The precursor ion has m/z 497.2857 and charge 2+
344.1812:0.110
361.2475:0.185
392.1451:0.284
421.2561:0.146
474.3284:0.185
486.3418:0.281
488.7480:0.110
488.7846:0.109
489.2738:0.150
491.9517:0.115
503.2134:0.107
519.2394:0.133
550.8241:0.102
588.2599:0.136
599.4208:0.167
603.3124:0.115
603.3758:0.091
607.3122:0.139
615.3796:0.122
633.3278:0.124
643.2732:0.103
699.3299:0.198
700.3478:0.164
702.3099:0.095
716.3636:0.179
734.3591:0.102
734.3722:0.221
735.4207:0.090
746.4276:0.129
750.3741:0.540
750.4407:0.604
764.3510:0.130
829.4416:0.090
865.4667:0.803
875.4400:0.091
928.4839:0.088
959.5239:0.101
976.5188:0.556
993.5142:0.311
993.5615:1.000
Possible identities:
#1 KDFEITIK	confident
Elemental formula: C46H76N10O14
Calculated monoisotopic mass: 992.5542 Da
Precursor error: +2.6 ppm
Explained intensity: 47%
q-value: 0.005
From protein: Biotin carboxyl carrier protein of acetyl-CoA carboxylase (accB, A0A3M7L821)
Position in protein: 26-33
Termini: one end was not made by the enzyme
Peak identities:
344.1812,internal EIT
361.2475,y3
392.1451,internal DFE
474.3284,y4
503.2134,b4-NH3
603.3758,y5
633.3278,b5
716.3636,b6-H2O
734.3722,b6
750.4407,y6
829.4416,b7-H2O
865.4667,y7
993.5615,prec

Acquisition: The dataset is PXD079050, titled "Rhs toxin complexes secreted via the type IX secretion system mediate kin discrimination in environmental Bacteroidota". Source organism: Chryseobacterium nematophagum. Sample conditions: material: culture supernatant (secreted proteins); time: overnight culture; extract: TCA precipitation. Proteolysis was carried out with trypsin. Analysis was carried out on timsTOF HT.